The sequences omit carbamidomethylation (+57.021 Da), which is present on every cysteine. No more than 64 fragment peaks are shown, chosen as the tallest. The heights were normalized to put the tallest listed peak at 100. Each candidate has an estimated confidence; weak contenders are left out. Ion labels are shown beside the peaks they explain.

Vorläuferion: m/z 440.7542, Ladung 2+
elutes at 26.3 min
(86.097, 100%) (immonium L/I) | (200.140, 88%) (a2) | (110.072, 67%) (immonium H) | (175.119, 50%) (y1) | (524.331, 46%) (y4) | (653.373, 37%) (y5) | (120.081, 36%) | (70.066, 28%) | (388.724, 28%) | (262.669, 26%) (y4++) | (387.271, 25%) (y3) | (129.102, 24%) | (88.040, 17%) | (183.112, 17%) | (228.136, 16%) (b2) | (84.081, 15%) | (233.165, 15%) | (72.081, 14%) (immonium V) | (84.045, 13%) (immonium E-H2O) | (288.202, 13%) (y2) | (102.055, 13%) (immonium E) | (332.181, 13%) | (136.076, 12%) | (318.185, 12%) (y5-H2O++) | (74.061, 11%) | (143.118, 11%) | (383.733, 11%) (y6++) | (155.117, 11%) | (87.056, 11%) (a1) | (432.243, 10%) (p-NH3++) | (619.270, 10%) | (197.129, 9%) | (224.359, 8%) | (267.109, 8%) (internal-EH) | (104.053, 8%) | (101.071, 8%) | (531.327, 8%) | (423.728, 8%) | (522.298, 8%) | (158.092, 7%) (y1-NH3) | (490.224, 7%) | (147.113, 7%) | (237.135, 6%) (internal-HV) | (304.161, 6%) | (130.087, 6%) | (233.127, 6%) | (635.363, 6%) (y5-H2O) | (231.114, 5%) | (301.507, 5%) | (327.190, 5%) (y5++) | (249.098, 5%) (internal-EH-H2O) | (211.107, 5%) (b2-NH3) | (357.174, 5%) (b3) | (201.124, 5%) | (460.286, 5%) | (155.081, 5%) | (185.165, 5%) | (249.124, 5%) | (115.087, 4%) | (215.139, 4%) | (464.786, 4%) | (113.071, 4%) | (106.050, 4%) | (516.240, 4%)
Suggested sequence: NLEHVLR (confidence 0.99)
Theoretical neutral mass: 879.4926 Da
Intensity explained: 60%
Protein match: TetR/AcrR family transcriptional regulator (OGH68_17250, A0ABY6IHS4)
Position in protein: 43-49
Taxon: Streptomyces peucetius
Observed mass: 879.494 Da
Order not shown by the fragments: none

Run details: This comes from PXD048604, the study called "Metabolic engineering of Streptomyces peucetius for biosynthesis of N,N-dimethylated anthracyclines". The sample material stems from Streptomyces peucetius subsp. caesius. Proteolytic enzyme: trypsin. The mass spectrometer used was Q Exactive HF, with HCD as the fragmentation method.